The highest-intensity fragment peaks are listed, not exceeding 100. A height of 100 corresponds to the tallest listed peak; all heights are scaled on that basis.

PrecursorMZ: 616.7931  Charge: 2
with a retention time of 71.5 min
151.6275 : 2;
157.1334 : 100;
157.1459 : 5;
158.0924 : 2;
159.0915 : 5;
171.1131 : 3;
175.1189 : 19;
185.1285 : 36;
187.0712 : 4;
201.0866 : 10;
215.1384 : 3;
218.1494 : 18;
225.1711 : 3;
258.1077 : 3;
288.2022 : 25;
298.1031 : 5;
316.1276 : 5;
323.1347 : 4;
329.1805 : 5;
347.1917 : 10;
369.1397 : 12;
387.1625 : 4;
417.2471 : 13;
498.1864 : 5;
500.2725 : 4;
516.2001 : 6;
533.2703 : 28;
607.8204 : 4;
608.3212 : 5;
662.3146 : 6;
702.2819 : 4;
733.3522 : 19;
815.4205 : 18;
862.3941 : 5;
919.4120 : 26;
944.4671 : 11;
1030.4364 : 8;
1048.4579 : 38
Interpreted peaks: a2 = 157.1334, Imm-W = 159.0915, b2 = 185.1285, int. EG = 187.0712, int. EA = 201.0866, y2 = 218.1494, int. GEA = 258.1077, int. EW = 316.1276, y3-H2O = 329.1805, y3 = 347.1917, y4 = 533.2703, y5 = 662.3146, y6 = 733.3522, y7 = 862.3941, y8 = 919.4120, y9 = 1048.4579
Sequence: AIEGEAEWEAK
P(correct): 0.70
Lower-ranked matches: ALEGEAEWEAK, probability 0.30
Observed mass: 1231.572 Da

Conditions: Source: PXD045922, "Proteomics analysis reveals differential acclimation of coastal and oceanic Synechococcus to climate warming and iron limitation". Recorded for this sample: organism: Synechococcus sp; material: cells; medium: Aquil synthetic seawater. Proteins were subjected to digestion with trypsin. Spectra were acquired on Q Exactive.